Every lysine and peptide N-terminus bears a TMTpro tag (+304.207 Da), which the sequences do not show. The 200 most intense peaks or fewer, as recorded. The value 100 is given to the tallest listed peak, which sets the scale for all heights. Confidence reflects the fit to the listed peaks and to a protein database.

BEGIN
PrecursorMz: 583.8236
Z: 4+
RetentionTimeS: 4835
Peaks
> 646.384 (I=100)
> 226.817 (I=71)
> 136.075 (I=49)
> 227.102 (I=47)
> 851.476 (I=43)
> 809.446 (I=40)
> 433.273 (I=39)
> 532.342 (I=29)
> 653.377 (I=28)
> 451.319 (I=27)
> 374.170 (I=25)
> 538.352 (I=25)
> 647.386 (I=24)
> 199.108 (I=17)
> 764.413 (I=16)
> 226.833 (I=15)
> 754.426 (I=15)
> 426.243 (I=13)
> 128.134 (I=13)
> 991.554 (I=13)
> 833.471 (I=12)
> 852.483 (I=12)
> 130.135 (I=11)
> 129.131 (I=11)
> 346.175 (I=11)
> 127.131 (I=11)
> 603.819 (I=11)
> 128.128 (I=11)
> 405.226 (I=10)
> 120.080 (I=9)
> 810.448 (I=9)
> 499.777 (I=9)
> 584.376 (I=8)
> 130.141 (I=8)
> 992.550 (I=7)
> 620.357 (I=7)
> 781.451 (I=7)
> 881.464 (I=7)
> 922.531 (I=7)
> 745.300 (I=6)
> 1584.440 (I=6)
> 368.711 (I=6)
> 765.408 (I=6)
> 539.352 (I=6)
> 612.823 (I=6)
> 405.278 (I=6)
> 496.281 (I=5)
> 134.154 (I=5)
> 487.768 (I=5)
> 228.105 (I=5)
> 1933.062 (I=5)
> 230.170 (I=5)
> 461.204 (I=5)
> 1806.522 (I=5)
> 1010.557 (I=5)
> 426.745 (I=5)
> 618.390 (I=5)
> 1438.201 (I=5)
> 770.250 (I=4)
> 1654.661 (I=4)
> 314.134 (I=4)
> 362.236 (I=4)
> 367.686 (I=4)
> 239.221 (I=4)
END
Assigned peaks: 120.080: immonium F; 127.131: reporter ion; 128.128: reporter ion; 128.134: reporter ion; 129.131: reporter ion; 130.135: reporter ion; 130.141: reporter ion; 134.154: reporter ion; 136.075: immonium Y; 199.108: int. PT; 227.102: int. PE; 228.105: int. PE isotope; 314.134: int. PTD; 346.175: int. FPT; 362.236: b1; 368.711: y4-H2O 2+; 374.170: int. PEF; 405.278: a2; 426.243: y5 2+; 426.745: y5 2+ isotope; 433.273: b2; 451.319: y1; 461.204: int. FPTD; 499.777: y6 2+; 532.342: b3; 538.352: y2; 539.352: y2 isotope; 603.819: y8-H2O 2+; 612.823: y8 2+; 618.390: a4; 646.384: b4; 647.386: b4 isotope; 653.377: y3; 754.426: y4; 781.451: a5; 809.446: b5; 810.448: b5 isotope; 833.471: y5-H2O; 851.476: y5; 852.483: y5 isotope; 922.531: b6; 991.554: b7-H2O; 992.550: b7-H2O isotope
Candidates:
1) GAVNYLSVPEFPTDSK (0.99)
Mass error: +1.9 ppm
Explained intensity: 79%
Bond coverage: 13 of 15
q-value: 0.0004
Observed mass: 2331.265 Da
Order not fixed by the main ion series: S7-V8, P9-E10

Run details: Proteins were digested with trypsin. Note that the instrument was Orbitrap Fusion Lumos.